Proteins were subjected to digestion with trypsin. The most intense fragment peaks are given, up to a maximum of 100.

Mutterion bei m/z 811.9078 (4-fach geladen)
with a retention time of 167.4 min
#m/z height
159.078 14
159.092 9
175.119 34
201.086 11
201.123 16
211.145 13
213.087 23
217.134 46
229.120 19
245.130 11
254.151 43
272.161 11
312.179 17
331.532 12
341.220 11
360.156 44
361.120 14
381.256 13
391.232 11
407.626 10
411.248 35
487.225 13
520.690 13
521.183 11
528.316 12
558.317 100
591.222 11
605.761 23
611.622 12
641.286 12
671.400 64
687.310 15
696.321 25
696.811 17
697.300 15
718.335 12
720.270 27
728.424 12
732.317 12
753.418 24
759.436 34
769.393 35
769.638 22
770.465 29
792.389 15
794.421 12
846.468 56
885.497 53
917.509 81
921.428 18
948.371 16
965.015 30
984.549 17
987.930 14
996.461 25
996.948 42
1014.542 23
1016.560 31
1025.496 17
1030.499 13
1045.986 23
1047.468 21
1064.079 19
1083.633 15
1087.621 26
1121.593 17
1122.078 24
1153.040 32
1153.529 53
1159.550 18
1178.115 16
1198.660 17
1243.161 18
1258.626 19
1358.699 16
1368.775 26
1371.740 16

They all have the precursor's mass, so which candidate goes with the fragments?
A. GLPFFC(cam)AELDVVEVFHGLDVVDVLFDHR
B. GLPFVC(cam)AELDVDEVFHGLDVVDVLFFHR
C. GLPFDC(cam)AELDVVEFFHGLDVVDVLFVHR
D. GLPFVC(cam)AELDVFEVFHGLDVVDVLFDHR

The answer is C.

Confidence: confident
Peak annotations: 175.119 is y1, 312.179 is y2, 360.156 is int. PFD, 361.120 is int. C(cam)AE, 411.248 is y3, 558.317 is y4, 591.222 is int. PFDC(cam)A, 671.400 is y5, 720.270 is int. PFDC(cam)AE, 753.418 is y13(2+), 770.465 is y6, 885.497 is y7, 965.015 is y16(2+), 1014.542 is y17(2+), 1025.496 is y26(3+), 1064.079 is y18(2+), 1083.633 is y9, 1121.593 is y19(2+), 1178.115 is y20(2+), 1198.660 is y10, 1368.775 is y12